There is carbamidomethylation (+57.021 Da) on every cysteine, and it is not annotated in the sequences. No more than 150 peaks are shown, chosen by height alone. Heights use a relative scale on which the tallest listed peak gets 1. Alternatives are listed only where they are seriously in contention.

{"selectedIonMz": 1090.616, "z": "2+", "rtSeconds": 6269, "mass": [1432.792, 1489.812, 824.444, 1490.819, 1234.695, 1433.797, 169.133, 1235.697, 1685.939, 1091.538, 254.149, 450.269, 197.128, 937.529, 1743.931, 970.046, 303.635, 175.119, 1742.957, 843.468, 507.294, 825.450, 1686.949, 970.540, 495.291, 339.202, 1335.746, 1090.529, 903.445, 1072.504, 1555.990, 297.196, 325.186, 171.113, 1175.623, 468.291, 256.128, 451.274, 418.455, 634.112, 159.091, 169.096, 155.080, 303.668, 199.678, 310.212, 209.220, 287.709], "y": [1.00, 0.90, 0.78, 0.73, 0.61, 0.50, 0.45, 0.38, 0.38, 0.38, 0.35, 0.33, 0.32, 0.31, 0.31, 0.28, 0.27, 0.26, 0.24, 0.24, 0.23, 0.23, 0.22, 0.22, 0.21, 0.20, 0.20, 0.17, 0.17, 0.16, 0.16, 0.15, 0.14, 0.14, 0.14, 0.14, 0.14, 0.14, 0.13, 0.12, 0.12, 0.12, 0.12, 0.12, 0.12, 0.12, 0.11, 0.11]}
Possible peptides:
  VAAPVGPVGPTPTVLPMGAPVPR [firm]
PTMs: none
Elemental formula: C100H166N26O26S
Calculated mass: 2179.2187 Da
Bond coverage: 13 of 22
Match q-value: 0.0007
Protein: Splicing factor 3B subunit 2 (SF3B2, Q13435)
Organism: Homo sapiens
Order not shown by the fragments: V1-A2, P7-V8, P12-V14, P16-A19, P20-P22
Matched peaks:
155.080 → internal GP
169.096 → internal AP
169.133 → internal PV-CO
171.113 → b2
175.119 → y1
197.128 → internal PV
254.149 → internal PVG
256.128 → internal GPT
310.212 → internal VLP
325.186 → internal APVG
339.202 → b4
450.269 → internal PVGPV
451.274 → internal PVGPV iso1
468.291 → y4
495.291 → b6
507.294 → internal PVGPVG
824.444 → y8
825.450 → y8 iso1
843.468 → y17++
937.529 → y9
970.046 → y20++
970.540 → y20++ iso1
1234.695 → y12
1235.697 → y12 iso1
1335.746 → y13
1432.792 → y14
1433.797 → y14 iso1
1489.812 → y15
1490.819 → y15 iso1
1685.939 → y17
1686.949 → y17 iso1
1742.957 → y18

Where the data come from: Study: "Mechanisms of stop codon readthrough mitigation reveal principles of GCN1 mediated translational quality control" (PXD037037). Species in the dataset: Caenorhabditis elegans and Homo sapiens. Proteolytic enzyme: trypsin. Acquired on Q Exactive HF with HCD.